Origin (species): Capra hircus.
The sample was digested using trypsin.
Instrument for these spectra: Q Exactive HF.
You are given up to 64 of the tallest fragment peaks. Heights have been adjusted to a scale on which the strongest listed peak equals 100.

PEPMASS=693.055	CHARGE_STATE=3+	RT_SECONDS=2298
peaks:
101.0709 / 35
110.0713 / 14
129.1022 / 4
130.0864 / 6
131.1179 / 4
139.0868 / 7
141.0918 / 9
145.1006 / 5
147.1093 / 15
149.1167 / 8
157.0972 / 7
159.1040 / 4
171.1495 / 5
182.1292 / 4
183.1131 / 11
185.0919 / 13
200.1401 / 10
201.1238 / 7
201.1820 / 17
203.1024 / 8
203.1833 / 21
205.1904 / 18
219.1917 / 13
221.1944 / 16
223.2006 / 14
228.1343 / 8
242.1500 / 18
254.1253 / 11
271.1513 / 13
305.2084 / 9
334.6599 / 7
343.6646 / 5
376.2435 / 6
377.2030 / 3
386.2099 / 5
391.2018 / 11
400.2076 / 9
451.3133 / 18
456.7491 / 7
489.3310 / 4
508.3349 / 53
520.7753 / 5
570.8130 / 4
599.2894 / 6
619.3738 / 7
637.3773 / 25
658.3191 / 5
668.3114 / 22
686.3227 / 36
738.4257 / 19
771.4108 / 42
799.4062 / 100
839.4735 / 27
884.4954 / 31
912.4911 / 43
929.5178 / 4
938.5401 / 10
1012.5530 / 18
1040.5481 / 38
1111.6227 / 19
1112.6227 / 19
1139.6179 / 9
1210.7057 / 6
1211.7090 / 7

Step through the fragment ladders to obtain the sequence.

A precursor at m/z 693.055 with charge 3+ means a neutral mass of 2076.143 Da.

y-ion series, C-terminus onward, starting at 19.018 (water plus a proton):
y1 451.3133: +432.2955 = K(+304.21)
y2 508.3349: +57.0216 = G
y3 637.3773: +129.0424 = E
y4 738.4257: +101.0484 = T
y5 839.4735: +101.0478 = T
y6 938.5401: +99.0666 = V
From the end of the y ladder to the whole peptide (MH+): 1138.61 = residues left unassigned

b ladder from the N-terminus, baseline proton = 1.007:
b2 271.1513: +270.1440 = a gap that may be N + R (this step gives no order)
b? 599.2894: +328.1381 = residues left unassigned
b? 686.3227: +87.0333 = S
b? 799.4062: +113.0835 = L/I
b? 912.4911: +113.0849 = L/I
b? 1040.5481: +128.0570 = Q
b? 1139.6179: +99.0698 = V

Together the steps give (270.1440 Da)(328.1381 Da)SLLQVVTTEGK(itraq8), with each open stretch written as its mass. Leu and Ile weigh the same, so both are written L.

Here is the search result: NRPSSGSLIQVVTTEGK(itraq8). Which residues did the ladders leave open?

270.1440 = NR (calculated 270.144)
328.1381 = PSSG (calculated 328.138)
Peptide mass: 2076.148 Da (calculated).

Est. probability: 99%
Fragment assignments:
m/z 799.4062: b8
m/z 508.3349: y2
m/z 912.4911: b9
m/z 771.4108: a8
m/z 1040.5481: b10
m/z 686.3227: b7
m/z 101.0709: immonium Q
m/z 884.4954: a9
m/z 839.4735: y5
m/z 637.3773: y3
m/z 668.3114: b7-H2O
m/z 738.4257: y4
m/z 1112.6227: a11 isotope
m/z 1111.6227: a11
m/z 1012.5530: a10
m/z 451.3133: y1
m/z 242.1500: int IQ
m/z 271.1513: b2
m/z 185.0919: int PS
m/z 254.1253: b2-NH3
m/z 391.2018: b8-H2O++
m/z 183.1131: int SL-H2O
m/z 938.5401: y6
m/z 200.1401: int QV-CO
m/z 400.2076: b8++
m/z 1139.6179: b11
m/z 203.1024: int TT
m/z 228.1343: int QV
m/z 334.6599: b7-H2O++
m/z 456.7491: b9++
m/z 619.3738: y3-H2O
m/z 157.0972: int PS-CO
m/z 201.1238: int SL
m/z 599.2894: b6
m/z 343.6646: b7++
m/z 520.7753: b10++